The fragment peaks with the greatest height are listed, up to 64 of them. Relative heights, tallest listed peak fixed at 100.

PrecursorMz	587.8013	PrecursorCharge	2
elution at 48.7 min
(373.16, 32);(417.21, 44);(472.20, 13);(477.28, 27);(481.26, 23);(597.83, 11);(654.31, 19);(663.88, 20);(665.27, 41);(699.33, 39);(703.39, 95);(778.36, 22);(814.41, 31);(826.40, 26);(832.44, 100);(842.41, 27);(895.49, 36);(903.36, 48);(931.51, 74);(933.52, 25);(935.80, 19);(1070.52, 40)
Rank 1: NEVENLIESK, highly likely
Calculated monoisotopic mass: 1173.5877 Da
Error: +0.3 ppm
Explained intensity: 40%
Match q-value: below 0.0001
Observed mass: 1173.588 Da
Residues whose order the peaks leave open: N1-E2, N5-L6, I7-K10
Assigned peaks: y7 832.44, y6 703.39, y8 931.51, b6 699.33, b4 472.20

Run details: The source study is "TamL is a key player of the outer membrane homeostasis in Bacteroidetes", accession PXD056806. Source species: Flavobacterium johnsoniae. Sample conditions: medium: CYE medium. Digestion: trypsin. MS used: timsTOF Pro.